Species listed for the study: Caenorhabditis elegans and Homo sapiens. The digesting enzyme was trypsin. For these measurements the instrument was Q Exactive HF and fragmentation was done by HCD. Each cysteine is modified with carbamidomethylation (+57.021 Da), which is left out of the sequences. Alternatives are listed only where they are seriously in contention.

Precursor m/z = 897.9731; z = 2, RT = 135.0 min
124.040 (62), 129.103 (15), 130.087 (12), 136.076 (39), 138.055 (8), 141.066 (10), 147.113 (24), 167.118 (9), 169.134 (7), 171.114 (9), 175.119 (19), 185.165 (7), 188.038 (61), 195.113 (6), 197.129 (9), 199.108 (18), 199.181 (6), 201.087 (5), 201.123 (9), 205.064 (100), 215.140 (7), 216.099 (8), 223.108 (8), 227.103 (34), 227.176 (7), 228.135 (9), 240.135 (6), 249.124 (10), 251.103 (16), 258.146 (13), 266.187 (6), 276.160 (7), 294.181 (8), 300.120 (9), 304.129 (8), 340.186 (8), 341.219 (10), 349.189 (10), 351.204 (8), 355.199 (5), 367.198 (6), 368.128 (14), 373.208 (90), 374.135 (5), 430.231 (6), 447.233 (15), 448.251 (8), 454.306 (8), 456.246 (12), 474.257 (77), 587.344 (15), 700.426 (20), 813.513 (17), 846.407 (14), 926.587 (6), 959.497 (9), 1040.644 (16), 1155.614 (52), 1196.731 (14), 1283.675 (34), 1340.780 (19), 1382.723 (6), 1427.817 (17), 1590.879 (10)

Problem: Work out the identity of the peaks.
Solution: b2 = 205.064, y3 = 373.208, y4 = 474.257, Imm-Y = 136.076, int PE = 227.103, y1 = 147.113, y6 = 700.426, y13 = 1340.780, int TP = 199.108, y14 = 1427.817, y7 = 813.513, y9 = 1040.644, int YS = 251.103, y1-H2O = 129.103, y5 = 587.344, b3 = 368.128, y11 = 1196.731, y2-H2O = 258.146, y1-NH3 = 130.087, y4-H2O = 456.246, b2-CH4SO = 141.066, int NIL = 341.219, y15 = 1590.879, int TP-CO = 171.114, int NI = 228.135, int IT-H2O = 197.129, int YS-CO = 223.108, b3-CH4SO = 304.129, int NILL = 454.306, y2 = 276.160, int IL = 227.176, int IT = 215.140, int IL-CO = 199.181, y8 = 926.587, y3-H2O = 355.199

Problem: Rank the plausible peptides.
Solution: GM(ox)YSGSGVNILLITPEK - 99%

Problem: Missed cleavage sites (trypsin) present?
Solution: No.

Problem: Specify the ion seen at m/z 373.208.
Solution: The ion y3 gives the peak at m/z 373.208; it corresponds to the last 3 residues (PEK), charge 1+.

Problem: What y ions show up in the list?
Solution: y1, y2, y3, y4, y5, y6, y7, y8, y9, y11, y13, y14 and y15.